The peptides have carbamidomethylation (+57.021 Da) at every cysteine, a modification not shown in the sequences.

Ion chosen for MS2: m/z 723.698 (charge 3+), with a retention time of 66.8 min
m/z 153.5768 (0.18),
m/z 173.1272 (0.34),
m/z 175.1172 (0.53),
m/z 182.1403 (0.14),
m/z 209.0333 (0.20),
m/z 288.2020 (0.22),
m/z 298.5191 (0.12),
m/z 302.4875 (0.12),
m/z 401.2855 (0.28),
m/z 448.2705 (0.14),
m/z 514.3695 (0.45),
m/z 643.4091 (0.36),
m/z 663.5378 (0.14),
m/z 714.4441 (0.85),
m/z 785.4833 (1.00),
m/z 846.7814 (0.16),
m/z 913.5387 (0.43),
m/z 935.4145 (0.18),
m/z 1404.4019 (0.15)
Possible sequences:
1. VTTM[+15.9949]DKGGEYGTQAAELLLR | 90%
Molecular formula: C92H153N25O33S | Cleavages seen: 9 of 19 | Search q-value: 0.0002 | Source protein: Putative Type IV pilus biogenesis/stability protein PilW (NITMOv2_3688, A0A0K2GGJ3) | Residues: 212-231 | Species: Nitrospira moscoviensis
Annotated peaks: 175.1172 = y1; 288.2020 = y2; 401.2855 = y3; 514.3695 = y4; 643.4091 = y5; 714.4441 = y6; 785.4833 = y7; 913.5387 = y8; 935.4145 = b9; 448.2705 = y8-H2O++; 173.1272 = a2

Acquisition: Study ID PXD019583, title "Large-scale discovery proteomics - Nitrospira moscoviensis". Organism of origin: Nitrospira moscoviensis. Experimental condition: run type: fraction series; strain: M-1; genome: NZ_CP011801.1; material: cells; medium: NOB mineral salts medium with nitrite; setting: membrane bioreactor, steady state; extract: soluble protein fraction, high pH reversed-phase fractionated; fraction: high pH fraction 5. Protease: trypsin. MS used: Q Exactive.